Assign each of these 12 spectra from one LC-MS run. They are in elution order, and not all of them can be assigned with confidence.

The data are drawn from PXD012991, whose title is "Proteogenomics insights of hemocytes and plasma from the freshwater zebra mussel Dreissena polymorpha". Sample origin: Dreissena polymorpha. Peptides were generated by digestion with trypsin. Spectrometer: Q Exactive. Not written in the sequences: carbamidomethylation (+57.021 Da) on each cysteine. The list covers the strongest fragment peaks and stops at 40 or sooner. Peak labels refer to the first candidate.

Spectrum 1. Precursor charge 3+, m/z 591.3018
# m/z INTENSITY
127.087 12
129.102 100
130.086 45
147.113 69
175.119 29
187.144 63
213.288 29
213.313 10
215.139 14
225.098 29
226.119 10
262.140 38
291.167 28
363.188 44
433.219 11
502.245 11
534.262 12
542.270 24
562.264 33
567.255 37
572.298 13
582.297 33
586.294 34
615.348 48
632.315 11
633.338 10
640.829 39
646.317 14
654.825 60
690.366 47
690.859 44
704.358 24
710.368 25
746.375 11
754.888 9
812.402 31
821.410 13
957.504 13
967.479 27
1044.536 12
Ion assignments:
| m/z | ion |
|---|---|
| 129.102 | y1-18 |
| 130.086 | y1-17 |
| 147.113 | y1 |
| 262.140 | y2 |
| 363.188 | y3 |
| 433.219 | b3 |
| 502.245 | b8^2 |
| 534.262 | a4 |
| 542.270 | b9-17^2 |
| 562.264 | b4 |
| 586.294 | b10^2 |
| 646.317 | b11-17^2 |
| 654.825 | b11^2 |
| 704.358 | b12^2 |
| 746.375 | b13-17^2 |
| 754.888 | b13^2 |
| 812.402 | b14^2 |
Match: RFEEPSTRPAHVTDK picked at isotope +2 [almost certain]
Formula: C76H120N24O25
Theoretical neutral mass: 1768.8856 Da
Measured neutral mass: 1770.884 Da (M+2 peak)

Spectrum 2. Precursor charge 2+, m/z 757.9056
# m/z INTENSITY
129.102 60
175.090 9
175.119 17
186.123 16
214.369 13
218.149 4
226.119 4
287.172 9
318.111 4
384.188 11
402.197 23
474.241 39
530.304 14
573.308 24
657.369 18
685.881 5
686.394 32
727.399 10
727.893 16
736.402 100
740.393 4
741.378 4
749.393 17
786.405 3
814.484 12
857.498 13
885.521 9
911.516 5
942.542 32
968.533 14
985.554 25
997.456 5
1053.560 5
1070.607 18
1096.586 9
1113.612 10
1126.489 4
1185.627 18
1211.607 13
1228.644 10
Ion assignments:
| m/z | ion |
|---|---|
| 175.119 | y1 |
| 186.123 | int. GK |
| 287.172 | b3 |
| 384.188 | b4-18 |
| 402.197 | b4 |
| 474.241 | y5 |
| 573.308 | y6 |
| 686.394 | y7 |
| 749.393 | prec-17^2 |
| 857.498 | y8 |
| 968.533 | y10-17 |
| 985.554 | y10 |
| 1096.586 | y11-17 |
| 1113.612 | y11 |
| 1211.607 | y12-17 |
| 1228.644 | y12 |
Match: TGKDQGAK[+43.0058]LVAGGNR [more likely than not]
Measured neutral mass: 1513.797 Da

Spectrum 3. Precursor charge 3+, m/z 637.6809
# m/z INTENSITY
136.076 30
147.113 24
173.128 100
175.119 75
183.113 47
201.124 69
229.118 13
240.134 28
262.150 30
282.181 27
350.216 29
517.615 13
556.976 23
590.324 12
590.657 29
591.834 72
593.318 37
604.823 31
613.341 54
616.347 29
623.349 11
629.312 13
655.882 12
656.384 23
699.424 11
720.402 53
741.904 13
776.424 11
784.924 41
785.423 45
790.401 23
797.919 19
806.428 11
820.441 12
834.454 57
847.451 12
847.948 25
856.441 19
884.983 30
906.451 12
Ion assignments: none made
Match: unidentified
Measured neutral mass: 1910.021 Da

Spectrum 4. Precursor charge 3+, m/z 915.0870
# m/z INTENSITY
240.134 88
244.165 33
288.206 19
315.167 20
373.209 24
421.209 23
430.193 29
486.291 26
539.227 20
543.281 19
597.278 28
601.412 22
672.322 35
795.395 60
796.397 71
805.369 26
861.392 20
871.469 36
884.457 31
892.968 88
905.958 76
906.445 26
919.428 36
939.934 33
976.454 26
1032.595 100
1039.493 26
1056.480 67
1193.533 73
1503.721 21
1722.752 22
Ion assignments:
| m/z | ion |
|---|---|
| 240.134 | b2-18 |
| 315.167 | int. NSL |
| 421.209 | b3 |
| 430.193 | int. NSLD |
| 597.278 | y10^2 |
| 805.369 | y7 |
| 861.392 | y16^2 |
| 919.428 | y8 |
| 1039.493 | y20^2 |
| 1056.480 | y9 |
| 1193.533 | y10 |
Match: EKYEDSLGVNGNGSVHHNSNNSLDR picked at isotope +1 [highly likely]
Formula: C111H172N38O44
Theoretical neutral mass: 2741.2390 Da
Measured neutral mass: 2742.239 Da (M+1 peak)

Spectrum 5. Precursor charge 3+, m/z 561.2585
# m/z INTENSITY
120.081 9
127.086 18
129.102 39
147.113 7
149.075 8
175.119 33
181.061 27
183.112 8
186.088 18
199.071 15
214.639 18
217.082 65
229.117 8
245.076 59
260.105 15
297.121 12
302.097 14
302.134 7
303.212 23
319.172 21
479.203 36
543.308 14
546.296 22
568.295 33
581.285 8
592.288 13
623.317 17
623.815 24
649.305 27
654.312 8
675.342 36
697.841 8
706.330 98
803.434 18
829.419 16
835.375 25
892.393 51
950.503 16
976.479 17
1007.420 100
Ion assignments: none made
Match: no reliable match
Measured neutral mass: 1680.754 Da

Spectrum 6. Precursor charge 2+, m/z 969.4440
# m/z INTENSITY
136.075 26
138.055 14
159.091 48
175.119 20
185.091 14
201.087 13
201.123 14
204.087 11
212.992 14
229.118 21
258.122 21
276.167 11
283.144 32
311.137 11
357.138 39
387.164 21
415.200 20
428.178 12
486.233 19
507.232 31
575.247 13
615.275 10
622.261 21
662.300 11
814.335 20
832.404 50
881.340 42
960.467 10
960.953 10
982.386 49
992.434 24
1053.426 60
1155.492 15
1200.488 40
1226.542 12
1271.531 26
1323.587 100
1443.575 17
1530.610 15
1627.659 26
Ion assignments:
| m/z | ion |
|---|---|
| 136.075 | immonium Y |
| 159.091 | immonium W |
| 201.123 | a2 |
| 229.118 | b2 |
| 387.164 | int. EWA |
| 415.200 | b3 |
| 486.233 | b4 |
| 615.275 | b5 |
| 662.300 | y12^2 |
| 832.404 | y8 |
| 992.434 | y9 |
| 1155.492 | y10 |
| 1226.542 | y11 |
| 1323.587 | y12 |
Match: VEWAEPAYCPSAEETAK [highly likely]
Formula: C85H124N20O30S
Theoretical neutral mass: 1936.8513 Da
Mass error: +11.4 ppm
Measured neutral mass: 1936.873 Da

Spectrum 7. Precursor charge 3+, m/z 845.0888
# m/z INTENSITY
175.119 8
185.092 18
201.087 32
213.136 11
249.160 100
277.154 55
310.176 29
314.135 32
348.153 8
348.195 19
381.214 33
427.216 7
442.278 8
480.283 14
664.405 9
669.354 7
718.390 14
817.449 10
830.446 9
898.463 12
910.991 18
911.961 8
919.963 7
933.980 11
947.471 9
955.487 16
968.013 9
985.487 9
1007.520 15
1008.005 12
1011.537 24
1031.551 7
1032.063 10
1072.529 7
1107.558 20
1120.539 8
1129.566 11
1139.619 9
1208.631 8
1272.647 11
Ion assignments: none made
Match: not identified
Measured neutral mass: 2532.245 Da

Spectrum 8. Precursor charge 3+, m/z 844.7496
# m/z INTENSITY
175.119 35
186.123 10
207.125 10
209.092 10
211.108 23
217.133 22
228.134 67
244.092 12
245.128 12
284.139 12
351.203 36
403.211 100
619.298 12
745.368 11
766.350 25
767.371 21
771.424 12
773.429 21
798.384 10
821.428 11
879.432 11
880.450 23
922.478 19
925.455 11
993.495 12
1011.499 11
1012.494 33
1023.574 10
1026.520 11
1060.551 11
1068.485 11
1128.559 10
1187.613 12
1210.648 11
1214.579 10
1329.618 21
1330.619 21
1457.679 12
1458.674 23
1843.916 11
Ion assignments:
| m/z | ion |
|---|---|
| 175.119 | y1 |
| 209.092 | b2-17 |
| 228.134 | int. GIG |
| 244.092 | int. GGE |
| 403.211 | y3 |
| 619.298 | y5 |
| 766.350 | y6 |
| 821.428 | b9-18 |
| 879.432 | y7 |
| 1026.520 | y8 |
| 1214.579 | y10 |
| 1329.618 | y11 |
| 1330.619 | y11+i |
| 1457.679 | y12 |
| 1458.674 | y12+i |
Match: QPGIGGEVTPHQDSTFLFTDPMR picked at isotope +2 [more likely than not]; or QPGIGGEVTPHQ[+0.9840]DSTFLFTDPMR picked at isotope +1 [less likely]
Measured neutral mass: 2531.227 Da (M+2 peak)

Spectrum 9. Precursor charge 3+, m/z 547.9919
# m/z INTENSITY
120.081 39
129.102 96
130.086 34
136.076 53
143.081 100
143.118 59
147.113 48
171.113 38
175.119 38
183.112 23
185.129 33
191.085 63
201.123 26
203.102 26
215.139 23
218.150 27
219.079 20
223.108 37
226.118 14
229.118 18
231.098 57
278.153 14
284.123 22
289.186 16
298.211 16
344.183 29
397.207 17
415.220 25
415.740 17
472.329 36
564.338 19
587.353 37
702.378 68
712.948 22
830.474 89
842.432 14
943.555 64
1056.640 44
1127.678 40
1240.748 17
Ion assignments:
| m/z | ion |
|---|---|
| 143.118 | a2 |
| 171.113 | b2 |
| 175.119 | y1 |
| 298.211 | int. LAL |
| 344.183 | int. TEL |
| 415.220 | int. ATEL |
| 415.740 | y7^2 |
| 472.329 | y4 |
| 564.338 | y10^2 |
| 587.353 | y5 |
| 702.378 | y6 |
| 830.474 | y7 |
| 943.555 | y8 |
| 1056.640 | y9 |
| 1127.678 | y10 |
Match: VATELALIKDDILAR picked at isotope +1 [almost certain]
Formula: C73H129N19O23
Theoretical neutral mass: 1639.9509 Da
Measured neutral mass: 1640.954 Da (M+1 peak)

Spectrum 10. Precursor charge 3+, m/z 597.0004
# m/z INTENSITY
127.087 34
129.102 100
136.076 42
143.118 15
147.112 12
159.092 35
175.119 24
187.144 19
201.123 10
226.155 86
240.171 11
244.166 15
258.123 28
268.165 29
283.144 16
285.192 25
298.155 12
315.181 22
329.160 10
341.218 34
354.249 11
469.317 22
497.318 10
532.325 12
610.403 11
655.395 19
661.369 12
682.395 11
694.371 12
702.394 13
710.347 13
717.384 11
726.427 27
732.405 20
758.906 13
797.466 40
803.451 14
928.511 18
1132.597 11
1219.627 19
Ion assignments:
| m/z | ion |
|---|---|
| 159.092 | immonium W |
| 226.155 | y2-18 |
| 244.166 | y2 |
| 268.165 | b2-17 |
| 285.192 | b2 |
| 329.160 | int. AAW |
| 341.218 | y3 |
| 354.249 | int. KPK |
| 469.317 | y4 |
| 655.395 | y5 |
| 717.384 | y13^2 |
| 726.427 | y6 |
| 797.466 | y7 |
| 928.511 | y8 |
| 1132.597 | y10 |
| 1219.627 | y11 |
Match: LK[+43.0058]ATISGFMAAWKPKP [highly likely]
Formula: C84H133N21O20S
Theoretical neutral mass: 1787.9756 Da
Mass error: +2.1 ppm
Measured neutral mass: 1787.979 Da

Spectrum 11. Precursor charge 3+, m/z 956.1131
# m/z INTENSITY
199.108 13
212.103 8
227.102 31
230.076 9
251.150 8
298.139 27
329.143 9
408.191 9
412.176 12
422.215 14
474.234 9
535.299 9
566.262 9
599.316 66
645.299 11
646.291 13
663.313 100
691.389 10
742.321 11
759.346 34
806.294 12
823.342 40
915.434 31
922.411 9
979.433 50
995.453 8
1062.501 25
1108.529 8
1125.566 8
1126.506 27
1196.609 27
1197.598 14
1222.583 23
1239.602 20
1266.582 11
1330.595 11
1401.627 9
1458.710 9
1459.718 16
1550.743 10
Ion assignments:
| m/z | ion |
|---|---|
| 199.108 | int. PE-28 |
| 212.103 | int. NP |
| 227.102 | int. PE |
| 251.150 | int. LH |
| 298.139 | int. PEA |
| 408.191 | y3 |
| 412.176 | y7^2 |
| 422.215 | int. HGIN |
| 566.262 | y5 |
| 599.316 | y6-64 |
| 645.299 | y6-18 |
| 646.291 | y6-17 |
| 663.313 | y6 |
| 759.346 | y7-64 |
| 823.342 | y7 |
| 915.434 | y9-64 |
| 922.411 | y8 |
| 979.433 | y9 |
| 995.453 | b9-17 |
| 1062.501 | y10-64 |
| 1125.566 | b10 |
| 1126.506 | y10 |
| 1222.583 | b11-17 |
| 1239.602 | b11 |
| 1330.595 | y12 |
| 1401.627 | y13 |
Match: FDK[+43.0058]DGVLHGINPEAGFFGVCPGTNM[+15.9949]K [about even]
Measured neutral mass: 2865.317 Da

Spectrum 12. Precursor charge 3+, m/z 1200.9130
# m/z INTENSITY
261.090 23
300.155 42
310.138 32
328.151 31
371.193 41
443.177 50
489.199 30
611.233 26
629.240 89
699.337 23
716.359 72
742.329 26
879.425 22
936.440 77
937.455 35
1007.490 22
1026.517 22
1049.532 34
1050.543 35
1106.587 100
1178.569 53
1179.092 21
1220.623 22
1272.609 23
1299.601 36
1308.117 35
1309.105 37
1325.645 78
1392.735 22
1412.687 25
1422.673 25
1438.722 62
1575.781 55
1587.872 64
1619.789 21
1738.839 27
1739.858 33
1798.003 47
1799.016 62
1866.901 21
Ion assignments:
| m/z | ion |
|---|---|
| 300.155 | int. ADI |
| 310.138 | int. PTE-18 |
| 328.151 | int. PTE |
| 371.193 | int. ADIA |
| 443.177 | int. PTED |
| 629.240 | int. PTEDAD |
| 699.337 | y6-17 |
| 716.359 | y6 |
| 879.425 | y7 |
| 936.440 | y8 |
| 1049.532 | y9 |
| 1050.543 | y9+i |
| 1178.569 | y10 |
| 1272.609 | y21^2 |
| 1299.601 | y22-17^2 |
| 1308.117 | y22^2 |
| 1325.645 | y11 |
| 1438.722 | y12 |
| 1575.781 | y13 |
| 1738.839 | y14 |
| 1866.901 | y15 |
Match: EIPTEDADIASQYDALQYHLFELGYPETVDR picked at isotope +2 [highly likely]
Formula: C161H236N38O56
Theoretical neutral mass: 3597.6787 Da
Measured neutral mass: 3599.717 Da (M+2 peak)